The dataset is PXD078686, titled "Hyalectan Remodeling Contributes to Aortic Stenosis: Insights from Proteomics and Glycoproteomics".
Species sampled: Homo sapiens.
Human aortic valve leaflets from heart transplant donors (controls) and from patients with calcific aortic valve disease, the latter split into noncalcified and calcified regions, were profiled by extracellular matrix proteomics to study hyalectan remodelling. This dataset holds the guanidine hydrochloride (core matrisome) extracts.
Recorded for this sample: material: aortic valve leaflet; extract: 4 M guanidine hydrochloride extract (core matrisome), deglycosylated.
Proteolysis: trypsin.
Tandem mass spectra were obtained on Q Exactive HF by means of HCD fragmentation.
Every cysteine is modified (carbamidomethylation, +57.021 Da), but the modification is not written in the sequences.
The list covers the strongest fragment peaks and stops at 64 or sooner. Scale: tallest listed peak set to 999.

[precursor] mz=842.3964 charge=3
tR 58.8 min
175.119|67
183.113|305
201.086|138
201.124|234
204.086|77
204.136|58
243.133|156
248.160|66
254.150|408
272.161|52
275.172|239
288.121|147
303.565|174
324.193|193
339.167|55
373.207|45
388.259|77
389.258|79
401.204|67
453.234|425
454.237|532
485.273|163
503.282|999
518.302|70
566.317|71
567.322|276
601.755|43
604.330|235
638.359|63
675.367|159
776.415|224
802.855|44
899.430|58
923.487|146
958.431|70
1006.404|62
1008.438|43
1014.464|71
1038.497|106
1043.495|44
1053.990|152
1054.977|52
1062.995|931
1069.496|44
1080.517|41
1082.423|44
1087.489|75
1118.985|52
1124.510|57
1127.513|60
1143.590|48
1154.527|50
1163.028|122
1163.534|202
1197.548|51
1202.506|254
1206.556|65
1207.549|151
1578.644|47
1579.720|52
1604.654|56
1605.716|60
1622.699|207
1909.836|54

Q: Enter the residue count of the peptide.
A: 23 residues long.

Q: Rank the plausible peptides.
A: LSAEPTEVRDMEEDFTATPGTTK
Est. probability: 99%

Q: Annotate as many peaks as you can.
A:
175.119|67 [?]
183.113|305 [b2-H2O+]
201.086|138 [int. AE]
201.124|234 [b2+]
204.086|77 [?]
204.136|58 [?]
243.133|156 [?]
248.160|66 [y2+]
254.150|408 [b3-H2O+]
272.161|52 [b3+]
275.172|239 [?]
288.121|147 [int. SAE]
303.565|174 [?]
324.193|193 [?]
339.167|55 [?]
373.207|45 [a4+]
388.259|77 [?]
389.258|79 [?]
401.204|67 [b4+]
453.234|425 [?]
454.237|532 [?]
485.273|163 [y5-H2O+]
503.282|999 [y5+]
518.302|70 [?]
566.317|71 [?]
567.322|276 [?]
601.755|43 [?]
604.330|235 [y6+]
638.359|63 [?]
675.367|159 [y7+]
776.415|224 [y8+]
802.855|44 [?]
899.430|58 [y16++]
923.487|146 [y9+]
958.431|70 [?]
1006.404|62 [?]
1008.438|43 [?]
1014.464|71 [y18++]
1038.497|106 [?]
1043.495|44 [?]
1053.990|152 [y19-H2O++]
1054.977|52 [?]
1062.995|931 [y19++]
1069.496|44 [?]
1080.517|41 [?]
1082.423|44 [?]
1087.489|75 [?]
1118.985|52 [?]
1124.510|57 [?]
1127.513|60 [y20++]
1143.590|48 [?]
1154.527|50 [y21-NH3++]
1163.028|122 [y21++]
1163.534|202 [y21++ isotope]
1197.548|51 [y22-H2O++]
1202.506|254 [?]
1206.556|65 [y22++]
1207.549|151 [?]
1578.644|47 [?]
1579.720|52 [?]
1604.654|56 [?]
1605.716|60 [?]
1622.699|207 [?]
1909.836|54 [y17-NH3+]